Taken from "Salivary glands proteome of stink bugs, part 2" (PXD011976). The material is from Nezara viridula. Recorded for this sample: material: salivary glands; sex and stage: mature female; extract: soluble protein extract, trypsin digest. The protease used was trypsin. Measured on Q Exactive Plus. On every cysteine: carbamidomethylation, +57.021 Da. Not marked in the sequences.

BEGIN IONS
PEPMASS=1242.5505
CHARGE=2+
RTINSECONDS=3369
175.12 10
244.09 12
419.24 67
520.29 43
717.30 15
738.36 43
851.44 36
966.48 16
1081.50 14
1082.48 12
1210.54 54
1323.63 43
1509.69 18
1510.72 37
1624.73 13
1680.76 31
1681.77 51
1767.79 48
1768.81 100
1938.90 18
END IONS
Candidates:
1) NETDSGLSGNWLEDDISMTPFR	99%
Modified residues: none
Molecular formula: C105H158N28O40S
Calculated mass: 2483.0911 Da
Cleavages seen: 13 of 21
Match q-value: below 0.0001
Source protein: Protein BCCIP homolog (NEZAVI_LOCUS12746, A0A9P0HMD6)
Location: 254-275
Species: Nezara viridula
Order not fixed by the main ion series: N1-E2, T3-L7, G9-N10, S17-M18, P20-F21
Matched peaks:
y15 iso1: 1768.81
y3: 419.24
y10: 1210.54
y14 iso1: 1681.77
y15: 1767.79
y11: 1323.63
y6: 738.36
y4: 520.29
y7: 851.44
y14: 1680.76
y12: 1509.69
y8: 966.48
b7: 717.30
y9: 1081.50
b2: 244.09
y1: 175.12